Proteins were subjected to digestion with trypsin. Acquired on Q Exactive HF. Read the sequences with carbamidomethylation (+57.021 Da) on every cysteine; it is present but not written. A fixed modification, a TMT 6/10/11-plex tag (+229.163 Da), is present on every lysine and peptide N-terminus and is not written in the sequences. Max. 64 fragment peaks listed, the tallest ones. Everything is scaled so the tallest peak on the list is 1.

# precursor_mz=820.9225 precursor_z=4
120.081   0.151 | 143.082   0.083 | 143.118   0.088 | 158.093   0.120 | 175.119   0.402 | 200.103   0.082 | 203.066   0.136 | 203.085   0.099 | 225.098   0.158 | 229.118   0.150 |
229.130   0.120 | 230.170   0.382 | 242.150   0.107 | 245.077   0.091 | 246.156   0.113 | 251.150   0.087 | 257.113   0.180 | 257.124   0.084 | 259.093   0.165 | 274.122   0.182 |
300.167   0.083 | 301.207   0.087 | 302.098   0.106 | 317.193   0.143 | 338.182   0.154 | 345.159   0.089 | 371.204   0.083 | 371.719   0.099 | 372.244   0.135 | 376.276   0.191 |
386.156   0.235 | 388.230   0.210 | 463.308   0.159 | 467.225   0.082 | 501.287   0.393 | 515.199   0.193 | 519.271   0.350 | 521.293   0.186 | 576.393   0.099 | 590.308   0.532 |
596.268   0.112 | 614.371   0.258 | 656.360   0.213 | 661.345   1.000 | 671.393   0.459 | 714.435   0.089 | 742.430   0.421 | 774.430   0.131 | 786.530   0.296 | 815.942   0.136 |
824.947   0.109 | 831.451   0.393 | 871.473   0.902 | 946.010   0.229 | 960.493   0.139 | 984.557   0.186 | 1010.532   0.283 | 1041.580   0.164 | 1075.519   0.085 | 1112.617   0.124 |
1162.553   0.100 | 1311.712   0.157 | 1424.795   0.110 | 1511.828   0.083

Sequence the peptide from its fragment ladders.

The precursor at m/z 820.9225 with charge 4+ has a neutral mass of 3279.661 Da.

y ladder, read from the C-terminal end, beginning with water plus a proton (19.018):
y1 175.119: +156.101 = R
y2 246.156: +71.037 = A
y3 317.193: +71.037 = A
y4 388.230: +71.037 = A
y5 519.271: +131.041 = M
y6 590.308: +71.037 = A
y7 661.345: +71.037 = A
y8 774.430: +113.085 = L/I
y9 831.451: +57.021 = G
y10 960.493: +129.042 = E
y11 1075.519: +115.026 = D
y12 1162.553: +87.034 = S
Last y -> MH+ (whole peptide): 2118.12 = a stretch of undetermined residues

We read the b series from the N-terminus, starting from a proton (1.007):
b1 301.207: +300.200 = A with the terminal +229.16
b2 372.244: +71.037 = A
b3 501.287: +129.043 = E
b4 614.371: +113.084 = L/I
b5 671.393: +57.022 = G
b6 742.430: +71.037 = A
b7 871.473: +129.043 = E
b8 984.557: +113.084 = L/I
b9 1041.580: +57.023 = G
b10 1112.617: +71.037 = A
b12 1311.712: +199.095 = tentatively A + Q, order unknown
b13 1424.795: +113.083 = L/I
b14 1511.828: +87.033 = S

The complement of y 1162.553 lies 607.29 from b 1511.828: a stretch of undetermined residues

Result: AAELGAELGA[gap 199.095]LS[gap 607.29]SDEGLAAMAAAR, incomplete where a mass is shown. Each L may be isoleucine.

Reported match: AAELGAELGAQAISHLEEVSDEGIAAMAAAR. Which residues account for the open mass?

199.095 = QA (calculated 199.096)
607.29 = HLEEV (calculated 607.297)
The whole peptide comes to 3279.661 Da, against 3279.661 measured.

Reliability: 99%
Labelled peaks: 175.119 [y(1)], 246.156 [y(2)], 317.193 [y(3)], 388.230 [y(4)], 519.271 [y(5)], 590.308 [y(6)], 661.345 [y(7)], 774.430 [y(8)], 831.451 [y(9)], 960.493 [y(10)], 1075.519 [y(11)], 1162.553 [y(12)], 301.207 [b(1)], 372.244 [b(2)], 501.287 [b(3)], 614.371 [b(4)], 671.393 [b(5)], 742.430 [b(6)], 871.473 [b(7)], 984.557 [b(8)], 1041.580 [b(9)], 1112.617 [b(10)], 1311.712 [b(12)], 1424.795 [b(13)], 1511.828 [b(14)], 824.947 [b(15)^2+], 946.010 [b(17)^2+], 1010.532 [b(18)^2+], 158.093 [y(1)-NH3], 229.130 [y(2)-NH3], 300.167 [y(3)-NH3], 371.204 [y(4)-NH3], 815.942 [b(15)-H2O^2+], 714.435 [a(6)], 143.082 [internal AA], 200.103 [internal AQ], 203.066 [internal SD], 203.085 [internal AM], 225.098 [internal SH], 229.118 [internal EV], 242.150 [internal LGA], 245.077 [internal DE], 251.150 [internal HL], 257.124 [internal GAQ], 259.093 [internal EE], 274.122 [internal AAM], 302.098 [internal DEG], 338.182 [internal ISH], 345.159 [internal AAMA], 467.225 [internal SHLE], 230.170 [tag ion]